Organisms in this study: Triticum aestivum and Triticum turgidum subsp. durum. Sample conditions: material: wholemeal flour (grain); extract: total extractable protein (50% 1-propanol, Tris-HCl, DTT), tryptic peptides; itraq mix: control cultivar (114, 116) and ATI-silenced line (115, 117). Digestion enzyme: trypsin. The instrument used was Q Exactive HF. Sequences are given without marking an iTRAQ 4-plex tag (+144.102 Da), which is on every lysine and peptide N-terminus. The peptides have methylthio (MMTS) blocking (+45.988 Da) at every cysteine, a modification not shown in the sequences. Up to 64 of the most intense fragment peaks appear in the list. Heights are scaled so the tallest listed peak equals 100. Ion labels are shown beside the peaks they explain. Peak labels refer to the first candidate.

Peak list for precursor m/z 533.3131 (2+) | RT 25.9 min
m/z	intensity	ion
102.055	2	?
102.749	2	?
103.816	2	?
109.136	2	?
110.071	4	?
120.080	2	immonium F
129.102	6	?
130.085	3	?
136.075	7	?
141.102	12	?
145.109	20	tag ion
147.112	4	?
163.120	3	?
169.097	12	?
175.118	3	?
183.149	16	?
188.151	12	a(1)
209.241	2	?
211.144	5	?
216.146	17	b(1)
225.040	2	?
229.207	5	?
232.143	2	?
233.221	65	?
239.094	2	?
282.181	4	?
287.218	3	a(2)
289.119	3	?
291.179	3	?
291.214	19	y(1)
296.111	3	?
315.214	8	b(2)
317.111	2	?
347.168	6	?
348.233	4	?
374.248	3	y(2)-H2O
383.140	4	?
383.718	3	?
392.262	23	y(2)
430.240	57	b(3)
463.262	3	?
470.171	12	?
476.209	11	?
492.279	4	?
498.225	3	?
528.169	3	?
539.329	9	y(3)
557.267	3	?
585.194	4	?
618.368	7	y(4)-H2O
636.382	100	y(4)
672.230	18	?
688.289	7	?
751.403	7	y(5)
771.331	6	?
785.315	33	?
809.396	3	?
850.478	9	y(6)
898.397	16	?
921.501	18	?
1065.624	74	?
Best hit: AVDPFTK (near certain)
PTMs: only the fixed ones
Chemical formula: C44[13C]6H80N10[15N]2O13
Precursor error: +0.6 ppm
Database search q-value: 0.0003
Precursor neutral mass: 1064.612 Da